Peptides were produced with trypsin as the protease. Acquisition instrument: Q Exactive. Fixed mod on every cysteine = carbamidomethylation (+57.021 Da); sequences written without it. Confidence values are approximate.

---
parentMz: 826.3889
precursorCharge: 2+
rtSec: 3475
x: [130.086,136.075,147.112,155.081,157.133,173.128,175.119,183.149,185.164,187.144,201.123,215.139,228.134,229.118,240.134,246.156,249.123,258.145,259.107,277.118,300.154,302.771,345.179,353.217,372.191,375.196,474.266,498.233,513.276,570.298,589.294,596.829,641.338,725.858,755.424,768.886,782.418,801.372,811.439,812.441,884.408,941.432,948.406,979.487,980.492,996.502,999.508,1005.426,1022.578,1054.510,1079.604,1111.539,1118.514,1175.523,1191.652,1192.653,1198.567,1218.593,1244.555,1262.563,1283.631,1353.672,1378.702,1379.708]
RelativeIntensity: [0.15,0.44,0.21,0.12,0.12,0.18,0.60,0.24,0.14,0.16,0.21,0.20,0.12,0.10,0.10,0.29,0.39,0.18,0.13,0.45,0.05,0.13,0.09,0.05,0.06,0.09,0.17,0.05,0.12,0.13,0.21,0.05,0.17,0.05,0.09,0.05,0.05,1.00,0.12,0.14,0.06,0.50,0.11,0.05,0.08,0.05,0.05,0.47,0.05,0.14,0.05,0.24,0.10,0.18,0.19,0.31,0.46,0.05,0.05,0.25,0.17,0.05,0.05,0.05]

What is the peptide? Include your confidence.
* EFISGLGM[Oxidation]PDDVEAR (0.99)

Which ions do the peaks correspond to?
173.13  IS-CO internal
175.12  y1+
201.12  IS internal
228.13  GLG internal
229.12  VE internal
240.13  ISG-H2O internal
246.16  y2+
249.12  a2+
258.15  ISG internal
259.11  b2-H2O+
277.12  b2+
300.15  VEA internal
372.19  b3-H2O+
375.20  y3+
474.27  y4+
589.29  y5+
801.37  y7+
884.41  y8-CH4SO+
941.43  y9-CH4SO+
948.41  y8+
1005.43  y9+
1054.51  y10-CH4SO+
1111.54  y11-CH4SO+
1118.51  y10+
1175.52  y11+
1198.57  y12-CH4SO+
1244.56  y12-H2O+
1262.56  y12+

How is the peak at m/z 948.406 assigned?
Peak m/z 948.406 -> y8+: the last 8 residues (MPDDVEAR), charge 1+.

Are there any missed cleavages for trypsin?
No, none.

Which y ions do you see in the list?
y1, y2, y3, y4, y5, y7, y8, y9, y10, y11 and y12.

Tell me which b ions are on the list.
b2.